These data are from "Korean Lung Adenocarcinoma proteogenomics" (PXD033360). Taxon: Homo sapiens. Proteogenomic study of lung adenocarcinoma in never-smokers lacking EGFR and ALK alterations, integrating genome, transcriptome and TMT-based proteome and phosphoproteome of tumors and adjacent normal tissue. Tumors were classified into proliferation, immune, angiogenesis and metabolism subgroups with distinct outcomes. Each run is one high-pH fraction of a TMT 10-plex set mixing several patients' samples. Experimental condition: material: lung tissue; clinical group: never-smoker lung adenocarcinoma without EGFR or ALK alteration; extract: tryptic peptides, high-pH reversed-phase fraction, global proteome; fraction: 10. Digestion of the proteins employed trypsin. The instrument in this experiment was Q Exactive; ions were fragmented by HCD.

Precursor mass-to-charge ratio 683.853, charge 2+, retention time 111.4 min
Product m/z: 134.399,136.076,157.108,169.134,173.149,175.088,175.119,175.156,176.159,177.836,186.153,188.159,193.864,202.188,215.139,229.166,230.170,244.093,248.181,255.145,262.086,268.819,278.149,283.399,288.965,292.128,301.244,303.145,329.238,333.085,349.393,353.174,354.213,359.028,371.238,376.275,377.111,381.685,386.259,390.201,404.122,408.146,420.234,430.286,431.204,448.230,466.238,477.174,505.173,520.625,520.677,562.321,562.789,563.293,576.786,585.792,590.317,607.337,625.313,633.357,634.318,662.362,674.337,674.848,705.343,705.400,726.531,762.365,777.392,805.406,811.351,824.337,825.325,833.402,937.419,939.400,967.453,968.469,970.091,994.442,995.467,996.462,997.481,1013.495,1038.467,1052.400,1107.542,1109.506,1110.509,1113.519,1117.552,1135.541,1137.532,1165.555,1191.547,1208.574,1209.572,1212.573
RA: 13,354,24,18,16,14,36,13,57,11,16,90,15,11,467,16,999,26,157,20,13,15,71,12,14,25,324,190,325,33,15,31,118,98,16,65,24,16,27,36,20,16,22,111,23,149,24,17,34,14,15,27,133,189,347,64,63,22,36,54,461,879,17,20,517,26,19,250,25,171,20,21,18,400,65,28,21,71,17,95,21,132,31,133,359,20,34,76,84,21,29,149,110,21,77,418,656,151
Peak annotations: 230.170: whole tag, 662.362: y6, 705.343: b4, 215.139: y2, 833.402: b6, 1038.467: y9, 136.076: imm Y, 576.786: b8^2, 329.238: b1, 301.244: a1, 762.365: b5, 805.406: a6, 1135.541: b8-17, 448.230: internal-GAYR, 996.462: b7, 354.213: y3-17, 430.286: b2, 968.469: a7, 937.419: y8, 590.317: b3, 625.313: b9^2, 333.085: internal-C(cam)DG, 562.321: a3, 244.093: internal-DGA, 777.392: y7, 292.128: internal-GAY, 377.111: internal-TC(cam)D, 674.848: prec-18^2, 404.122: internal-C(cam)DGA, 371.238: y3, 262.086: internal-TC(cam)
Call: (tmt)-VTC(cam)DGAYRPV (almost certain)
Formula: C56[13C]4H96N15[15N]O18S
From protein: Agrin (AGRN, O00468)
Observed mass: 1365.691 Da
Cleavage: one end was not made by the enzyme
Residues whose order the peaks leave open: none